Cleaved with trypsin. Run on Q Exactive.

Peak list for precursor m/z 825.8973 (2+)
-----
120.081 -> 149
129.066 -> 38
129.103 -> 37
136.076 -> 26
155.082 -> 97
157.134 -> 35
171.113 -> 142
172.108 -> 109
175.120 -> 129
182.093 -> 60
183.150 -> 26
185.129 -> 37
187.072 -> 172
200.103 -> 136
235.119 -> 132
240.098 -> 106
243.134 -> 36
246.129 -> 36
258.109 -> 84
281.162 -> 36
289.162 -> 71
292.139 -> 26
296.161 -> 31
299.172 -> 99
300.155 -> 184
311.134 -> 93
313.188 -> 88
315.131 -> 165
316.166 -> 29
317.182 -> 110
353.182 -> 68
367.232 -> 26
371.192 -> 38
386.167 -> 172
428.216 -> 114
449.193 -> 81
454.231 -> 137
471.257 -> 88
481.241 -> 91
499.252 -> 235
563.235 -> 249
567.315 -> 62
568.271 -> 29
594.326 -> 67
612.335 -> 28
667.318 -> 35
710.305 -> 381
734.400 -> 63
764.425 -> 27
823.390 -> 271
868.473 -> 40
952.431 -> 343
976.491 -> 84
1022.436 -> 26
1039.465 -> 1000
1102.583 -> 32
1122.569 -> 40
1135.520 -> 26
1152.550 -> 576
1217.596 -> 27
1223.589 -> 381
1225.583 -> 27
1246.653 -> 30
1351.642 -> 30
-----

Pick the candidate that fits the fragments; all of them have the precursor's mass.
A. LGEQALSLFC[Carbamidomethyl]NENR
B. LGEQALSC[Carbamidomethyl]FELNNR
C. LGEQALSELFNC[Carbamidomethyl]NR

C. Number of matched b and y ions: 12 for A, 13 for B and 16 for C.

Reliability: 0.99
Peak assignments:
ion	m/z
y1	175.120
y2	289.162
y3	449.193
y4	563.235
y5	710.305
y6	823.390
y7	952.431
y8	1039.465
y9	1152.550
y10	1223.589
y11	1351.642
b2	171.113
b3	300.155
b4	428.216
b5	499.252
b6	612.335
y8-NH3	1022.436
y9-NH3	1135.520
y11-H2O++	667.318
b5-H2O	481.241
b6-H2O	594.326
a5	471.257
AL-CO internal	157.134
QA-CO internal	172.108
AL internal	185.129
GE internal	187.072
QA internal	200.103
EQ-H2O internal	240.098
EL internal	243.134
EQ internal	258.109
QAL internal	313.188
GEQ internal	315.131
GEQA internal	386.167
Imm-F	120.081